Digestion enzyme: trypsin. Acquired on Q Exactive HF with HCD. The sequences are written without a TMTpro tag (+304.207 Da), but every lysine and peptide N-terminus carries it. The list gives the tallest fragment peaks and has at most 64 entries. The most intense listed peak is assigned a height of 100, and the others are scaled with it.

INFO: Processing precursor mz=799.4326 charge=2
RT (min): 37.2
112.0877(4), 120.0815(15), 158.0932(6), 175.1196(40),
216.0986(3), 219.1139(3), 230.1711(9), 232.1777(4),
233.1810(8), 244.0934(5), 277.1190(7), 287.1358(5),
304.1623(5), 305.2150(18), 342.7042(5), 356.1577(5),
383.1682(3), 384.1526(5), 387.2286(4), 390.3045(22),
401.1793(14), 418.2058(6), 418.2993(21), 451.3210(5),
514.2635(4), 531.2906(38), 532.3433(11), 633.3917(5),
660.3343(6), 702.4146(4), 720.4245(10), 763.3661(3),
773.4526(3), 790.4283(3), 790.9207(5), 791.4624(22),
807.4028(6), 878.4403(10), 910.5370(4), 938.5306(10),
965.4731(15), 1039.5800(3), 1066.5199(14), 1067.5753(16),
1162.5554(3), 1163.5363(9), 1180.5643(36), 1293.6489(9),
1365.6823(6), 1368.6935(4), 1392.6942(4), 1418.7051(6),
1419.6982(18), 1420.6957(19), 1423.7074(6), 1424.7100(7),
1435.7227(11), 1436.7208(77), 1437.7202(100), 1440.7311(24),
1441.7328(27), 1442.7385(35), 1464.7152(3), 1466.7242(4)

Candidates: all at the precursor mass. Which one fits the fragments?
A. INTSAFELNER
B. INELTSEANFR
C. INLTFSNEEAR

Chosen: A (INTSAFELNER).

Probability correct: 99%
Ion assignments: imm(R-NH3) at 112.09, imm(F) at 120.08, y1-NH3 at 158.09, y1 at 175.12, int(NT) at 216.10, int(AF) at 219.11, int(NE) at 244.09, int(FE) at 277.12, y2-NH3 at 287.14, y2 at 304.16, whole tag at 305.22, a1 at 390.30, y3-NH3 at 401.18, y3 at 418.21, b1 at 418.30, y4-NH3 at 514.26, y4 at 531.29, b2 at 532.34, b3 at 633.39, y5 at 660.33, b4-H2O at 702.41, b4 at 720.42, b5-H2O at 773.45, parent-H2O++ at 790.43, parent-NH3++ at 790.92, b5 at 791.46, y6 at 807.40, y7 at 878.44, a6 at 910.54, b6 at 938.53, y8 at 965.47, a7 at 1039.58, y9 at 1066.52, b7 at 1067.58, y10-H2O at 1162.56, y10-NH3 at 1163.54, y10 at 1180.56